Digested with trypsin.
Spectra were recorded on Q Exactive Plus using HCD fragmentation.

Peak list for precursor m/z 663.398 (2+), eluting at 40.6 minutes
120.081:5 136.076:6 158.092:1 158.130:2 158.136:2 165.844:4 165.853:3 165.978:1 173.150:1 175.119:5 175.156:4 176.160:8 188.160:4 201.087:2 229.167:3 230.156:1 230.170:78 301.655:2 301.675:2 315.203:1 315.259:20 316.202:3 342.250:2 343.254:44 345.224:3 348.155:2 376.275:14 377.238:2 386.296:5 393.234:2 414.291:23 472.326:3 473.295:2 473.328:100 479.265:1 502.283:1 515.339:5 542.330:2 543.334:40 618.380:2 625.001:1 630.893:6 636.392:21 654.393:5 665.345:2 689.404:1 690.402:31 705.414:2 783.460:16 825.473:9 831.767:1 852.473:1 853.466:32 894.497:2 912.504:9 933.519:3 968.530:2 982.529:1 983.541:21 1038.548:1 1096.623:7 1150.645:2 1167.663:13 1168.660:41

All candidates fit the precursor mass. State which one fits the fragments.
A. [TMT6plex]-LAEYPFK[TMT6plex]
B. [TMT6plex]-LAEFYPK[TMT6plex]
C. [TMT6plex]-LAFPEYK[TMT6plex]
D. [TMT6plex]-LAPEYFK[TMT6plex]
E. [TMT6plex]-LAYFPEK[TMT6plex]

Option B, [TMT6plex]-LAEFYPK[TMT6plex]. b and y ion matches: 7 for A, 11 for B, 5 for C, 5 for D and 5 for E.

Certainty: confident, 99%
What each peak is: y_2 = 473.328; tag ion = 230.170; b_1 = 343.254; b_3 = 543.334; b_5 = 853.466; b_4 = 690.402; b_2 = 414.291; y_6 = 983.541; y_3 = 636.392; a_1 = 315.259; y_4 = 783.460; y_1 = 376.275; y_5 = 912.504; a_5 = 825.473; immonium Y = 136.076; a_3 = 515.339; precursor-H2O++ = 654.393; immonium F = 120.081; a_2 = 386.296; y_3-H2O = 618.380; internal AE = 201.087; y_5-H2O = 894.497; internal AEF = 348.155